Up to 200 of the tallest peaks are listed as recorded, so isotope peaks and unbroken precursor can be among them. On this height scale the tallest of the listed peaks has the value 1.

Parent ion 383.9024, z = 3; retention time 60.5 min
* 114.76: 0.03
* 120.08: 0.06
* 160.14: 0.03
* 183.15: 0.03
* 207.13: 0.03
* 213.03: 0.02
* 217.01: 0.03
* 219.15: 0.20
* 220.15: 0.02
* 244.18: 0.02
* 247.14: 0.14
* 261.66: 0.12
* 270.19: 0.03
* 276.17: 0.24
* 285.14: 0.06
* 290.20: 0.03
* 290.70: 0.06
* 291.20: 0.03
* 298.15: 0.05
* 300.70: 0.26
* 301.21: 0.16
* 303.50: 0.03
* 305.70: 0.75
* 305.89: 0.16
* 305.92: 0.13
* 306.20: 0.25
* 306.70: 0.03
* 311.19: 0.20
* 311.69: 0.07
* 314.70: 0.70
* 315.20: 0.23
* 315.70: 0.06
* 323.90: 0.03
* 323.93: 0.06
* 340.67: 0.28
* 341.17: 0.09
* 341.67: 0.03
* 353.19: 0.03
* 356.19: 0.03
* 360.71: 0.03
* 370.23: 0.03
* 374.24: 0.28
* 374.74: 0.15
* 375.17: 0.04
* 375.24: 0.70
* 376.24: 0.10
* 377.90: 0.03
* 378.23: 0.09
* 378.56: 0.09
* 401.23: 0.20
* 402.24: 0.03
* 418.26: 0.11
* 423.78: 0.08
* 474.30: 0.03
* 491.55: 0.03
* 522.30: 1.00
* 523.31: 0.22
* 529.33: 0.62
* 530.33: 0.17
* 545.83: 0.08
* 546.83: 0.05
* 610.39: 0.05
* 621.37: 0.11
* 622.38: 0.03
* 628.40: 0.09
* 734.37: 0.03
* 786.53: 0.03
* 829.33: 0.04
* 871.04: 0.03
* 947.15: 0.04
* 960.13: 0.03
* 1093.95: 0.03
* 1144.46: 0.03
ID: RLMKVFVTR
Match probability: 0.99
Formula: C52H92N16O11S
Calculated monoisotopic mass: 1148.6852 Da
Error: +0.1 ppm
Matched intensity: 70%
Protein: Glyoxylate reductase/hydroxypyruvate reductase (GRHPR, Q9UBQ7)
Location: 5-13
Observed mass: 1148.685 Da
Residues whose order the peaks leave open: R1-L2, T8-R9
Peak annotations: 120.08 immonium F, 219.15 VF-CO internal, 220.15 VF-CO internal 13C, 247.14 VF internal, 261.66 y4 2+, 270.19 b2, 276.17 y2, 305.70 b5-H2O 2+, 306.20 b5-H2O 2+ 13C, 306.70 b5-H2O 2+ 13C2, 311.19 y5 2+, 311.69 y5 2+ 13C, 314.70 b5 2+, 315.20 b5 2+ 13C, 315.70 b5 2+ 13C2, 375.24 y3, 376.24 y3 13C, 377.90 precursor-H2O 3+, 378.23 precursor-NH3 3+, 378.56 precursor-NH3 3+ 13C, 401.23 b3, 402.24 b3 13C, 474.30 KVFV internal, 522.30 y4, 523.31 y4 13C, 529.33 b4, 530.33 b4 13C, 621.37 y5, 628.40 b5

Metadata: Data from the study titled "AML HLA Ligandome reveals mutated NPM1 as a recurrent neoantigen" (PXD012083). Organism of origin: Homo sapiens. Conditions of this sample: material: peripheral blood mononuclear cells; clinical group: acute myeloid leukemia; extract: HLA-bound peptides (immunoprecipitation). No enzymatic digestion preceded the measurement of these peptides. Fragmented using CID.